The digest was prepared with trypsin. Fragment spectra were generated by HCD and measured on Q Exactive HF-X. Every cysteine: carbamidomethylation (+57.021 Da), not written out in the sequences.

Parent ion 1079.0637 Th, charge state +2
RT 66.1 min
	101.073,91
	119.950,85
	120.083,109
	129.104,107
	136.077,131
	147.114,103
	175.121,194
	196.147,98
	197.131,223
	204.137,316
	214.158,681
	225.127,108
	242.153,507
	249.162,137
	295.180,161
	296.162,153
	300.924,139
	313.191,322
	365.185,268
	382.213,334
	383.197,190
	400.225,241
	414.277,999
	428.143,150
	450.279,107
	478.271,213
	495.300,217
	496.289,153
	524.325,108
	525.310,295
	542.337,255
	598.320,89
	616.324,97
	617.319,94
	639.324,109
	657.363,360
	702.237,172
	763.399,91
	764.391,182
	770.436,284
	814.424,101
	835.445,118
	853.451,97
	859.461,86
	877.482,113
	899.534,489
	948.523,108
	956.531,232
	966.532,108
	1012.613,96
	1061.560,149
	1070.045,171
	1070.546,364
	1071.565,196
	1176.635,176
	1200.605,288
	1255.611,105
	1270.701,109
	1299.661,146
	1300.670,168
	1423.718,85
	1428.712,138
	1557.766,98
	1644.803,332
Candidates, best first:
#1 QIASISEEVEDWLDQPLGK	90%
Molecular formula: C95H149N23O34; Calculated mass: 2156.0637 Da; Precursor error: +22.8 ppm; Matched intensity: 58%; Bonds covered: 14 of 18; From protein: Bifunctional metallophosphatase/5'-nucleotidase (RAK27_07115, A0AAW9K0N5); Residues: 295-313; Organism: Carnobacterium maltaromaticum; Measured neutral mass: 2156.113 Da; Residues whose order the peaks leave open: Q1-I2, E8-V9, W12-L13, P16-L17
Peak identities:
  101.07 a1
  129.10 y1-H2O
  147.11 y1
  204.14 y2
  214.16 a2
  225.13 b2-NH3
  242.15 b2
  295.18 b3-H2O
  296.16 b3-NH3
  313.19 b3
  382.21 b4-H2O
  383.20 b4-NH3
  400.23 b4
  414.28 y4
  495.30 b5-H2O
  496.29 b5-NH3
  525.31 y5-NH3
  542.34 y5
  657.36 y6
  956.53 y8
  1070.05 p-H2O 2+
  1070.55 p-NH3 2+
  1071.57 y9
  1200.61 y10
  1428.71 y12
  1557.77 y13
  1644.80 y14